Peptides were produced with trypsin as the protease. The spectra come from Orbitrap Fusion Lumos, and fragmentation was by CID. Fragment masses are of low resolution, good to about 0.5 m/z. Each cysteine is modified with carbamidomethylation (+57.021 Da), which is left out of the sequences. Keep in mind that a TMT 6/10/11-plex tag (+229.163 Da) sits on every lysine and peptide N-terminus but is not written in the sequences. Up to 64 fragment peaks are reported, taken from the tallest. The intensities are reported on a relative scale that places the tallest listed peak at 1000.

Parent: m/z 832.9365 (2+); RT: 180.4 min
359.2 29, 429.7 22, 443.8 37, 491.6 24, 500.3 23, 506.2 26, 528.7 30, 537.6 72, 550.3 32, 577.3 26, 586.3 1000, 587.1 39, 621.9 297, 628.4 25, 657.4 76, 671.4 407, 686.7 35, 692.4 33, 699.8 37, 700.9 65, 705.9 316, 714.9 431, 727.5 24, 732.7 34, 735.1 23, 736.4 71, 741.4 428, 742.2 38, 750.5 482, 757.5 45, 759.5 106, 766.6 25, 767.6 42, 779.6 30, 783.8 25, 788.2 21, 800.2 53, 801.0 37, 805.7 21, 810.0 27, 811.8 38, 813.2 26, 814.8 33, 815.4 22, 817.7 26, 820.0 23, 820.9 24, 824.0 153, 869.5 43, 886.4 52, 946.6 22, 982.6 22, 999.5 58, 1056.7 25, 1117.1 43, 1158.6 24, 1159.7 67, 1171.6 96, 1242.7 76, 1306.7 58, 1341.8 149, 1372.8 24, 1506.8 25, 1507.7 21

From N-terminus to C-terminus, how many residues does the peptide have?
It has 13 residues.

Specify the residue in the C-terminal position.
The residue is phenylalanine (F).

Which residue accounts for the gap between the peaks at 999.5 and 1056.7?
With a residue mass of 57.0, glycine (G) matches the gap of 57.2.

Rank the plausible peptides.
#1 ELREELGDAVSAF - 0.99

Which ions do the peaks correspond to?
359.2 is b1; 586.3 is b8++; 621.9 is b9++; 628.4 is b3; 671.4 is b10++; 705.9 is b11-H2O++; 714.9 is b11++; 741.4 is b12-H2O++; 750.5 is b12++; 757.5 is b4; 824.0 is prec-H2O++; 869.5 is b5-NH3; 886.4 is b5; 982.6 is b6-NH3; 999.5 is b6; 1056.7 is b7; 1171.6 is b8; 1242.7 is b9; 1306.7 is y12; 1341.8 is b10

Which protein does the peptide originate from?
U8 snoRNA-decapping enzyme (Nudt16, G3V7P6), residues 99 to 111 (shared; other genes: 1).

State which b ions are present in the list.
b1, b3, b4, b5, b6, b7, b8, b9, b10, b11 and b12.

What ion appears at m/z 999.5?
m/z 999.5, ion b6, the first 6 residues (ELREEL), charge 1+.

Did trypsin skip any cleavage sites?
Missed sites: 1, after R3.